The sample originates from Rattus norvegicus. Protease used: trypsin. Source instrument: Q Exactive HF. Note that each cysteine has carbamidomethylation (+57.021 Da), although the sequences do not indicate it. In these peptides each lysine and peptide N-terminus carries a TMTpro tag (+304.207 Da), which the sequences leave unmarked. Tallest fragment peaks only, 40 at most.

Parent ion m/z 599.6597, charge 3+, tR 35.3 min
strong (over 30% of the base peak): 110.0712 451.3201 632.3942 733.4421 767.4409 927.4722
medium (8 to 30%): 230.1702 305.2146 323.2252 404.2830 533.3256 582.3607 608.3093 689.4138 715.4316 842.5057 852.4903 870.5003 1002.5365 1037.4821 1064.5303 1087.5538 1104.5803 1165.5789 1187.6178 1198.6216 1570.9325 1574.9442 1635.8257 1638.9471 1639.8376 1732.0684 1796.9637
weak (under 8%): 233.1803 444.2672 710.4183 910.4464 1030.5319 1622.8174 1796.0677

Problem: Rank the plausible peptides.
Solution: VEVTHCGQMK (99%)

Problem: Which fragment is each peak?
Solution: y1 451.3201, y2 582.3607, y3 710.4183, y4 767.4409, y5 927.4722, y6 1064.5303, y7 1165.5789, b1 404.2830, b2 533.3256, b3 632.3942, b4 733.4421, b5 870.5003, b6 1030.5319, b7 1087.5538, b8^2+ 608.3093, y5-NH3 910.4464, b4-H2O 715.4316, b5-H2O 852.4903, a5 842.5057, a6 1002.5365, parent 1796.9637, immonium H 110.0712, cleaved tag 305.2146

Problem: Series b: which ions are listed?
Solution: b1, b2, b3, b4, b5, b6, b7 and b8.

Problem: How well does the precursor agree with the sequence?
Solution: The theoretical value, m/z 599.6596, yields a relative error of +0.1 ppm.

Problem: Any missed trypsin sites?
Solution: The peptide contains none.